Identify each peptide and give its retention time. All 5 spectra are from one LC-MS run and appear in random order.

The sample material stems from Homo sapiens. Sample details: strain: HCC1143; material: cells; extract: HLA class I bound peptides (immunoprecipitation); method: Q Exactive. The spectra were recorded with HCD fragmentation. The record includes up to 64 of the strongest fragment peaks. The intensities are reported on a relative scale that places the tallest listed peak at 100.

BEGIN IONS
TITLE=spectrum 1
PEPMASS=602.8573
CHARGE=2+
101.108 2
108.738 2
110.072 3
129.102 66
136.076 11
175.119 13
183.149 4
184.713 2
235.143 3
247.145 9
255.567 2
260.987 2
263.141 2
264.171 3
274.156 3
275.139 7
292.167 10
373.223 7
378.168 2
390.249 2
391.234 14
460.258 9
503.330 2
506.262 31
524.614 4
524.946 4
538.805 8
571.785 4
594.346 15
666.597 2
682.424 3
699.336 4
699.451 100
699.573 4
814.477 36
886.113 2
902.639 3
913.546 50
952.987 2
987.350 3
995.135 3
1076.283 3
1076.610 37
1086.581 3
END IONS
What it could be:
  KYVDPVISKR | 99%
Peak assignments: y1 +R 175.119, y3 +SK 390.249, y4 +I 503.330, y6 +PV 699.451, y7 +D 814.477, y8 +V 913.546, y9 +Y 1076.610, y9^2 538.805, b2 +KY 292.167, b3 +V 391.234, b4 +D 506.262, y6-17 682.424, b2-18 274.156, b2-17 275.139, b3-18 373.223, a1 101.108, a2 264.171, precursor-17^2 594.346, int YV-28 235.143, int YV 263.141, int YVD 378.168, imm Y 136.076
Eluted at 27.5 min

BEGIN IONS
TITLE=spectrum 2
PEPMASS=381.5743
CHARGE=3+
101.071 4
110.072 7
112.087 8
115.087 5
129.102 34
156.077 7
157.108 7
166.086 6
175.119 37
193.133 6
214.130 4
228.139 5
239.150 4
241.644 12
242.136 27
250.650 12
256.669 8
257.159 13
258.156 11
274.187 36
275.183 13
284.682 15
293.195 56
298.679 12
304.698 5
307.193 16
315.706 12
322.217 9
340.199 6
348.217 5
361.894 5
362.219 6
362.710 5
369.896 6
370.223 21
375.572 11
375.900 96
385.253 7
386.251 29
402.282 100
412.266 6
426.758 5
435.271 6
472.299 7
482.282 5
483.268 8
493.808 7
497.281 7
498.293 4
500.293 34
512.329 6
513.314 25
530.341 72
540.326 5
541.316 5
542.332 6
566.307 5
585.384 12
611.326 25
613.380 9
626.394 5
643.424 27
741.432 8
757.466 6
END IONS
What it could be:
  RTKNLQKVR | 99%
Peak assignments: y1 +R 175.119, y2 +V 274.187, y3 +K 402.282, y4 +Q 530.341, y5 +L 643.424, y5^2 322.217, y6 +N 757.466, y8^2 +TK 493.808, b2 +RT 258.156, b3 +K 386.251, b4 +N 500.293, b4^2 250.650, b5 +L 613.380, b5^2 307.193, b6 +Q 741.432, b7^2 +K 435.271, y1-18 157.108, y2-17 257.159, y3-17 385.253, y3-17^2 193.133, y4-18 512.329, y4-17 513.314, y5-17 626.394, b4-18 482.282, b4-17 483.268, b4-18^2 241.644, b4-17^2 242.136, b5-17^2 298.679, b6-18^2 362.219, b6-17^2 362.710, b7-17^2 426.758, a4 472.299, a5 585.384, precursor-18^3 375.572, precursor-17^3 375.900, imm Q 101.071, imm R-17 112.087
Eluted at 10.7 min

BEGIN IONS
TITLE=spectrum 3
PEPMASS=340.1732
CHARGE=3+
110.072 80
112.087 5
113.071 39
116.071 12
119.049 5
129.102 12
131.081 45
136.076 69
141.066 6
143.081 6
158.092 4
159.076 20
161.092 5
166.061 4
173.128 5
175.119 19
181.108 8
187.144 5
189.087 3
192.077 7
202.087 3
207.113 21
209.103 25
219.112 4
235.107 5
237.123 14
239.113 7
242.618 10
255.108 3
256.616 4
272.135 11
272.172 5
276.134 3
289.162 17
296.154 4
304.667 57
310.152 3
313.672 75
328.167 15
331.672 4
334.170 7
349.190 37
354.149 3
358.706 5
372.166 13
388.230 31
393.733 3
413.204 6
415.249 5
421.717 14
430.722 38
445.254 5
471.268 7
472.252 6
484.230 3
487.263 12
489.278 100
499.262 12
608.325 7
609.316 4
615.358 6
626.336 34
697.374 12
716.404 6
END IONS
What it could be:
  GTYAHTVNR | 99%
Peak assignments: y1 +R 175.119, y2 +N 289.162, y3 +V 388.230, y4 +T 489.278, y5 +H 626.336, y5^2 313.672, y6 +A 697.374, y6^2 349.190, y7^2 +Y 430.722, b2 +GT 159.076, y1-17 158.092, y2-17 272.135, y4-18 471.268, y4-17 472.252, y5-18 608.325, y5-17 609.316, y5-18^2 304.667, y7-18^2 421.717, b2-18 141.066, b5-18^2 256.616, a2 131.081, precursor-18^3 334.170, int AH-28 181.108, int YA-28 207.113, int AH 209.103, int YA 235.107, int HT 239.113, int AHT 310.152, int YAH 372.166, imm H 110.072, imm R-17 112.087, imm Y 136.076
Eluted at 16.2 min

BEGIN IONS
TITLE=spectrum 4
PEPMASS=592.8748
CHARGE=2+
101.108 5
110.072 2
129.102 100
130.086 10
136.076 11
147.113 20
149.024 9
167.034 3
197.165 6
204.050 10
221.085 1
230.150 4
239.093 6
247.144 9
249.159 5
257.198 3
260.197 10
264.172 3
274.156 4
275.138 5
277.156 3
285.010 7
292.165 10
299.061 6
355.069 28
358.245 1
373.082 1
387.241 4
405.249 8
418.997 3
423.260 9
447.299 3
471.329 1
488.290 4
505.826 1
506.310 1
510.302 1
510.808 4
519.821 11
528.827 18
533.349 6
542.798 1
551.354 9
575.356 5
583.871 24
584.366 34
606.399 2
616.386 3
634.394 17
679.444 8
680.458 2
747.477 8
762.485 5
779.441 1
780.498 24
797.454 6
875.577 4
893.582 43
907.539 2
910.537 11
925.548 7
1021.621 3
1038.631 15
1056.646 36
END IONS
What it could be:
  KYLTKKYLK | 99%
Peak assignments: y1 +K 147.113, y2 +L 260.197, y3 +Y 423.260, y4 +K 551.354, y5 +K 679.444, y6 +T 780.498, y7 +L 893.582, y7^2 447.299, y8 +Y 1056.646, y8^2 528.827, b2 +KY 292.165, b3 +L 405.249, b5 +TK 634.394, b6 +K 762.485, b7 +Y 925.548, b8 +L 1038.631, b8^2 519.821, y1-18 129.102, y1-17 130.086, y7-18 875.577, b2-18 274.156, b2-17 275.138, b3-18 387.241, b4-18 488.290, b5-18 616.386, b7-18 907.539, a1 101.108, a2 264.172, a5 606.399, precursor-18^2 583.871, precursor-17^2 584.366, int TK 230.150, int YL-28 249.159, int KK 257.198, int YL 277.156, int TKK 358.245, int LTKK 471.329, imm Y 136.076
Eluted at 20.1 min

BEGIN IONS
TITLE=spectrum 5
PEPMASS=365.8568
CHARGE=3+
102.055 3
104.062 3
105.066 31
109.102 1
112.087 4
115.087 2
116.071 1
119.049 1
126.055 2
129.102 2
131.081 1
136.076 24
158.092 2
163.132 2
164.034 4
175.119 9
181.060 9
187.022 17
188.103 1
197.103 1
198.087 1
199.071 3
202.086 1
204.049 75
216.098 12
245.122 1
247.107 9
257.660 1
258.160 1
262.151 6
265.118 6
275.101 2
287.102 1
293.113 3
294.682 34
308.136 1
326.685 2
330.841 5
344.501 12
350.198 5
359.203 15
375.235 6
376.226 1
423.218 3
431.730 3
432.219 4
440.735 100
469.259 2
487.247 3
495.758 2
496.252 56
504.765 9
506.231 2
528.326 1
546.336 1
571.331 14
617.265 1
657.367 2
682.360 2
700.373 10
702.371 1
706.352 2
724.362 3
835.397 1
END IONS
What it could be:
  SQYEGRISR | 99%
Peak assignments: y1 +R 175.119, y2 +S 262.151, y3 +I 375.235, y5^2 +GR 294.682, y6^2 +E 359.203, y7^2 +Y 440.735, y8^2 +Q 504.765, b2 +SQ 216.098, y1-17 158.092, y2-17 245.122, y4-17^2 257.660, y5-17 571.331, y6-17 700.373, y6-18^2 350.198, y7-18^2 431.730, y7-17^2 432.219, y8-18^2 495.758, y8-17^2 496.252, b2-18 198.087, b2-17 199.071, a2 188.103, int YE-28 265.118, int YE-18 275.101, int YE 293.113, imm E 102.055, imm R-17 112.087, imm Y 136.076
Eluted at 20.0 min